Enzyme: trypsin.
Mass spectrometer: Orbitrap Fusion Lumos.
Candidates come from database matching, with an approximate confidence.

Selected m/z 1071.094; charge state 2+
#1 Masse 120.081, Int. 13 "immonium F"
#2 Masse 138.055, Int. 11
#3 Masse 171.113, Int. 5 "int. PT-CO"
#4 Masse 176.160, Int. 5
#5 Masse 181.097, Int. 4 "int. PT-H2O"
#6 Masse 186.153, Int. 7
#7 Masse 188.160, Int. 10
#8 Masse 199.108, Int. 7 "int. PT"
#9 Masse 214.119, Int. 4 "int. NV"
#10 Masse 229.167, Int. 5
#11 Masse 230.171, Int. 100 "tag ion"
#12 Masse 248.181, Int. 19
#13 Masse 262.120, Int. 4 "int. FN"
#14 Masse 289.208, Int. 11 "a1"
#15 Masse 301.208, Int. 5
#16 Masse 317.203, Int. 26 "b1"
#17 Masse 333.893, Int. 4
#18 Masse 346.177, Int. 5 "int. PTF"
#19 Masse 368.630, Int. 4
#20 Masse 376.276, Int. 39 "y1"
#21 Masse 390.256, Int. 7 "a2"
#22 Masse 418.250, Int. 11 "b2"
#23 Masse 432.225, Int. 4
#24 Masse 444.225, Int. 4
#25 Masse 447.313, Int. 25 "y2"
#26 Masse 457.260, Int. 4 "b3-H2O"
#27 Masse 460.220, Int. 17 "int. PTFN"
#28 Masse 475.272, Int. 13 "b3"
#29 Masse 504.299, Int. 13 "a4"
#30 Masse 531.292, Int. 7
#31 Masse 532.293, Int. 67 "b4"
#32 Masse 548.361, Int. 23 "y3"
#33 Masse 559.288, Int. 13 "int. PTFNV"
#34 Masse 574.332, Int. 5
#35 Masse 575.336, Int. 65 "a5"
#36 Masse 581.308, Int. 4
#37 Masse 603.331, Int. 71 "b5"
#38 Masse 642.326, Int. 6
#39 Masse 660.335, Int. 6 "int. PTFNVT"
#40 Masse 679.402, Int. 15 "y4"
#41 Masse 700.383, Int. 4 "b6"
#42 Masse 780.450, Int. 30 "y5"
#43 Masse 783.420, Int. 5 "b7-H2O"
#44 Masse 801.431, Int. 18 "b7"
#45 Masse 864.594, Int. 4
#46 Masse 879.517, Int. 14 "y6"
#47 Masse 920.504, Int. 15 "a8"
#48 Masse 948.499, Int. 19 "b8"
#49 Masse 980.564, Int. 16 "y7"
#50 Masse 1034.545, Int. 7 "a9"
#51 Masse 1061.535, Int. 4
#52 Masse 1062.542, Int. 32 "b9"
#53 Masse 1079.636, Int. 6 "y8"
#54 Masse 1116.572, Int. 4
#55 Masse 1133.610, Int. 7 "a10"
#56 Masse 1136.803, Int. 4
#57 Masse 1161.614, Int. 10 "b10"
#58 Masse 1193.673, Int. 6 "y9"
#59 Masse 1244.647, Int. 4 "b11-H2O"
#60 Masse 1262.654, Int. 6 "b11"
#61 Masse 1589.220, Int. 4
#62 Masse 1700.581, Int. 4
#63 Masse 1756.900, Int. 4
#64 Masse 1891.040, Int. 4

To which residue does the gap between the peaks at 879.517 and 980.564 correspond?
Taking the difference yields 101.047, in agreement with threonine (T), residue mass 101.048.

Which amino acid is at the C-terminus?
Lysine, K.

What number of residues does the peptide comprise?
Length: 17 residues.

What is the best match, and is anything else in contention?
(+229.16)-STGGAPTFNVTVTMTAK(+229.16) (confidence 99%)

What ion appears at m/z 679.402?
The peak at m/z 679.402 is the ion y4, which here means the last 4 residues (MTAK), charge 1+.